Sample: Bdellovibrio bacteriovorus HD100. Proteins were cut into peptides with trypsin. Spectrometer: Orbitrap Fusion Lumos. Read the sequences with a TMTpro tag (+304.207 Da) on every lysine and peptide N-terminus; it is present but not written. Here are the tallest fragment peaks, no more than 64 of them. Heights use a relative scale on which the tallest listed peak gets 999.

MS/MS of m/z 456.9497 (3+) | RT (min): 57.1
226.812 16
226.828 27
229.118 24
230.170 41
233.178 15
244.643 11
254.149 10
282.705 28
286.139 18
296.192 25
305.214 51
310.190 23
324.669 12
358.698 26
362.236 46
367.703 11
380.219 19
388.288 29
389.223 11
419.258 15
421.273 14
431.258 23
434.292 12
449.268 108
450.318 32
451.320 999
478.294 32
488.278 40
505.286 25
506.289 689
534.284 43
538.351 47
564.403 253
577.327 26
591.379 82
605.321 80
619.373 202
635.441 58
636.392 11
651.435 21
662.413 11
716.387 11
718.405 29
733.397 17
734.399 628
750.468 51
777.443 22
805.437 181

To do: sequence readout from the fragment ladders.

At charge 3+, a precursor m/z of 456.9497 gives a neutral mass of 1367.827 Da.

For the y series, read from the C-terminus and start from water plus a proton (19.018):
y1 451.320: +432.302 = K(+304.21)
y2 564.403: +113.083 = L/I
y3 635.441: +71.038 = A
y4 750.468: +115.027 = D
Step from the last y ion to MH+: 618.37 = a gap that this step does not resolve

Stepping through the b ions from the N-terminus, beginning from a proton (1.007):
b1 362.236: +361.229 = G with the terminal +304.21
b2 449.268: +87.032 = S
b3 506.289: +57.021 = G
b4 619.373: +113.084 = L/I
b5 734.399: +115.026 = D
b6 805.437: +71.038 = A
Delta (MH+ - H2O - last b): 545.39 = a gap that may be K(+304.21) + L/I (this step gives no order)

So the match is GSGIDALK, and its mass works out to 1367.827 Da. The ladders do not distinguish L from I.

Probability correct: 99%
Annotated peaks: y(1) = 451.320, b(3) = 506.289, b(5) = 734.399, y(2) = 564.403, b(4) = 619.373, b(6) = 805.437, b(2) = 449.268, a(4) = 591.379, y(3) = 635.441, intact tag = 305.214, y(4) = 750.468, b(1) = 362.236, b(3)-H2O = 488.278, a(3) = 478.294, y(2)++ = 282.705, internal ID = 229.118, b(2)-H2O = 431.258, a(6) = 777.443, internal GID = 286.139, a(2) = 421.273, y(1)-NH3 = 434.292, b(5)-H2O = 716.387